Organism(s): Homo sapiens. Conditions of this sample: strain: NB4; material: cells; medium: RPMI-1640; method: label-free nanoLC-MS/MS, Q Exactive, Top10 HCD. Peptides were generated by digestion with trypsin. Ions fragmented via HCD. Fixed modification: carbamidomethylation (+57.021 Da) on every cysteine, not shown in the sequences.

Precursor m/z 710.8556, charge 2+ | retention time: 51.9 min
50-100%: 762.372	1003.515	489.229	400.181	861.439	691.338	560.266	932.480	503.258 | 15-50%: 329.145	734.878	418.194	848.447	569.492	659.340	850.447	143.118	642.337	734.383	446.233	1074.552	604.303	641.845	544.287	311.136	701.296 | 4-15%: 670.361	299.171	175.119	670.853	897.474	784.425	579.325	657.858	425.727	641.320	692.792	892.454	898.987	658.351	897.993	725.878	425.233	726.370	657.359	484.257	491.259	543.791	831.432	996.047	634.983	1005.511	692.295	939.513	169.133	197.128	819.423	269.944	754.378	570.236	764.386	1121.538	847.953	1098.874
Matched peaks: 175.119 (y1), 446.233 (y4), 503.258 (y5), 604.303 (y6), 691.338 (y7), 762.372 (y8), 861.439 (y9), 932.480 (y10), 1003.515 (y11), 1074.552 (y12), 418.194 (b4), 489.229 (b5), 560.266 (b6), 659.340 (b7), 329.145 (b3-H2O), 400.181 (b4-H2O), 641.320 (b7-H2O)
Suggested sequence: [+43.0058]-TTTAAAVASTGPSSR [99%]
Elemental formula: C56H97N19O24 | Precursor error: +0.9 ppm | Explained intensity: 57% | Protein: Microtubule-associated protein 4 (MAP4, P27816) | Residues: 810-824 | Measured neutral mass: 1419.697 Da